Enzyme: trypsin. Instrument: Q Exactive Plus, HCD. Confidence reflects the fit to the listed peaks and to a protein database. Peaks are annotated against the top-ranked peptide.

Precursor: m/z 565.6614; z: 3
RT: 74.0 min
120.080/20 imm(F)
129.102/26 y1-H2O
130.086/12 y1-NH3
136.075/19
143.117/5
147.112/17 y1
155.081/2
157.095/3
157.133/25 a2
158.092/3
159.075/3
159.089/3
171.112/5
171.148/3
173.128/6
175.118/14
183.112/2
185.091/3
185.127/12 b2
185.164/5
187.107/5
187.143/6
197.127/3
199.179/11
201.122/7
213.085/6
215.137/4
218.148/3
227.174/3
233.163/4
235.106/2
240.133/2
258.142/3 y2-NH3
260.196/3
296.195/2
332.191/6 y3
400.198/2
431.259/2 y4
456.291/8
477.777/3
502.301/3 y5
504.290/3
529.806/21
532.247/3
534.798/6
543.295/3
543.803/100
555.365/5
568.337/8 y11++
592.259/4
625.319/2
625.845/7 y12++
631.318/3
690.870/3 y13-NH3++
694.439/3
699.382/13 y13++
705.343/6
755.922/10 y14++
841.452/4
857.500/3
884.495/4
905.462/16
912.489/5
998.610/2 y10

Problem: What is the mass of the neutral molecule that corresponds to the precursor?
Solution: The value is 1693.962 Da, the product of (m/z − 1.00728) and 3.

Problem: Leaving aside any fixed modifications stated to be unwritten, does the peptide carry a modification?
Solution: No, none to report.

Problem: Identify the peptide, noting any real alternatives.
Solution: AIIFDHAGRIVAVGQK (confidence 99%)

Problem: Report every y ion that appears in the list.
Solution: y1, y3, y4, y5, y10, y11, y12, y13 and y14.

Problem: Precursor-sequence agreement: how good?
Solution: The calculated m/z equals 565.6615; accordingly, the error equals -0.2 ppm.

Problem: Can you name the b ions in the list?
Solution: b2.

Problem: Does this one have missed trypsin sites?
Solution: 1 missed: after R9.